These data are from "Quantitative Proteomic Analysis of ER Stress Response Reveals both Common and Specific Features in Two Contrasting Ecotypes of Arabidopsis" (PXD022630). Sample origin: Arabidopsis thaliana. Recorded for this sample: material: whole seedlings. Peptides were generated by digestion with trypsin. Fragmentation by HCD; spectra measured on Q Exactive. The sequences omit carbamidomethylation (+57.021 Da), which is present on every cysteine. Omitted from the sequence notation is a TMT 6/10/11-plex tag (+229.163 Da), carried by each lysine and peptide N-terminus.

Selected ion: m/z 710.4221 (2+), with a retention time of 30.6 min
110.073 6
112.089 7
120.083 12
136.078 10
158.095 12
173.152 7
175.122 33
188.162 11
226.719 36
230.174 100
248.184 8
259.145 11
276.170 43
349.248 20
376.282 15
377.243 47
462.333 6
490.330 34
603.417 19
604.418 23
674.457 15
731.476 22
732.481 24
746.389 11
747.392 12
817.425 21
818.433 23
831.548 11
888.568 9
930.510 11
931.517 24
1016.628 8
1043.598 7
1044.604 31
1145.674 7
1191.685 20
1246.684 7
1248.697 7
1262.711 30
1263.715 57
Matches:
- FLIAGVGQETR	99%
Molecular formula: C61[13C]4H107N16[15N]O18
Theoretical neutral mass: 1418.8085 Da
Error: +14.9 ppm
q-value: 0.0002
Order not fixed by the main ion series: V6-E9
Ions assigned:
| m/z | ion |
|---|---|
| 112.089 | immonium R-NH3 |
| 120.083 | immonium F |
| 158.095 | y1-NH3 |
| 175.122 | y1 |
| 230.174 | tag ion |
| 259.145 | y2-NH3 |
| 276.170 | y2 |
| 349.248 | a1 |
| 377.243 | b1 |
| 462.333 | a2 |
| 490.330 | b2 |
| 603.417 | b3 |
| 674.457 | b4 |
| 731.476 | b5 |
| 746.389 | y7 |
| 817.425 | y8 |
| 930.510 | y9 |
| 1043.598 | y10 |